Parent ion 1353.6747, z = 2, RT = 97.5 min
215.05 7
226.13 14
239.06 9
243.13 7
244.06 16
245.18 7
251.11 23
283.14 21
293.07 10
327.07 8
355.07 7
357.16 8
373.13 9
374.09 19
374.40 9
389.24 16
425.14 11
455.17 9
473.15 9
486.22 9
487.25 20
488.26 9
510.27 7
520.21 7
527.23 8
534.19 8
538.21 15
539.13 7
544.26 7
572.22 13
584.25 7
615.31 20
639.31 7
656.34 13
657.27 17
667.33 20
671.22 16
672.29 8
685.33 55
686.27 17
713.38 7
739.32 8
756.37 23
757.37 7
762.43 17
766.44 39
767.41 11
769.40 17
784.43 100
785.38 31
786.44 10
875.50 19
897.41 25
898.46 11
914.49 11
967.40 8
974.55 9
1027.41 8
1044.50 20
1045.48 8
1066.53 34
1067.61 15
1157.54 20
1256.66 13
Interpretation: LHTDAFVPGQPFELQFLVLENEY (confidence 90%)
Modified residues: none | Formula: C128H184N28O37 | Mass error: -1.1 ppm | Bonds covered: 8 of 22 | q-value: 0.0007 | Precursor neutral mass: 2705.335 Da
Assigned peaks: 251.11 [b2] | 293.07 [y2-H2O] | 425.14 [y3] | 510.27 [a5] | 520.21 [b5-H2O] | 538.21 [b5] | 657.27 [a6] | 667.33 [y5 or b6-H2O] | 685.33 [b6] | 686.27 [b6 iso1] | 756.37 [a7] | 766.44 [y6] | 767.41 [y6 iso1] | 784.43 [b7] | 785.38 [b7 iso1] | 914.49 [b16^2] | 1066.53 [b10] | 1067.61 [b10 iso1]

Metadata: Protein cleavage by trypsin. Fragmentation used: HCD. The fragment scans are low resolution (about ±0.5 m/z).